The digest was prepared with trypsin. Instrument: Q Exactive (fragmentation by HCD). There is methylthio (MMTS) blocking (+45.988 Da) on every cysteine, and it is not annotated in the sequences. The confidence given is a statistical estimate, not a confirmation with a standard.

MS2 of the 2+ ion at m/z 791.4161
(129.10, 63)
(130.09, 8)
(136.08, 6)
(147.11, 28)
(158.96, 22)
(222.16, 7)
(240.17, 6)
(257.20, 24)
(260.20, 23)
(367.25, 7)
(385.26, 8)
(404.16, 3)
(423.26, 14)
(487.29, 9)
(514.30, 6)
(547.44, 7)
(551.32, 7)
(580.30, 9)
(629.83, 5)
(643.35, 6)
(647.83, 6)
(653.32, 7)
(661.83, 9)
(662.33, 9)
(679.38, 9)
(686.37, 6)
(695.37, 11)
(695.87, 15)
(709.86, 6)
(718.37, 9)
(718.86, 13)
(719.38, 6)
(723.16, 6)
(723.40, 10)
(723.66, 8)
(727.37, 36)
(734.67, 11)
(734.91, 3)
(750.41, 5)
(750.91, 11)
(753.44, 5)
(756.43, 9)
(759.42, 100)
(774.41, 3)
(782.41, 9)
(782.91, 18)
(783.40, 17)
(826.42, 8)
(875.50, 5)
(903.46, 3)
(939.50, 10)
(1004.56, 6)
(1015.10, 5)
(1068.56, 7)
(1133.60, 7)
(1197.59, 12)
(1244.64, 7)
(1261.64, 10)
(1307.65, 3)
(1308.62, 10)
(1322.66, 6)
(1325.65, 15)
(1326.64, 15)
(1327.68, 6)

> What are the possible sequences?
KKQEELM(ox)QQYLK (near certain)

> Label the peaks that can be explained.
[(129.10, "y(1)-18"), (130.09, "y(1)-17"), (136.08, "Y immonium"), (147.11, "y(1)"), (240.17, "b(2)-17"), (257.20, "b(2)"), (260.20, "y(2)"), (367.25, "b(3)-18"), (385.26, "b(3)"), (404.16, "internal M(ox)QQ"), (423.26, "y(3)"), (514.30, "b(4)"), (551.32, "y(4)"), (580.30, "b(9)(2+)"), (643.35, "b(5)"), (653.32, "b(10)-17(2+)"), (661.83, "b(10)(2+)"), (662.33, "b(10)(2+) iso1"), (679.38, "y(5)"), (695.37, "y(11)-64(2+)"), (695.87, "y(11)-64(2+) iso1"), (709.86, "b(11)-17(2+)"), (718.37, "b(11)(2+)"), (718.86, "y(11)-17(2+)"), (727.37, "y(11)(2+)"), (756.43, "b(6)"), (759.42, "precursor-64(2+)"), (782.41, "precursor-18(2+)"), (782.91, "precursor-17(2+)"), (826.42, "y(6)"), (875.50, "y(7)-64"), (903.46, "b(7)"), (939.50, "y(7)"), (1004.56, "y(8)-64"), (1068.56, "y(8)"), (1133.60, "y(9)-64"), (1197.59, "y(9)"), (1261.64, "y(10)-64"), (1307.65, "y(10)-18"), (1308.62, "y(10)-17"), (1322.66, "b(10)"), (1325.65, "y(10)")]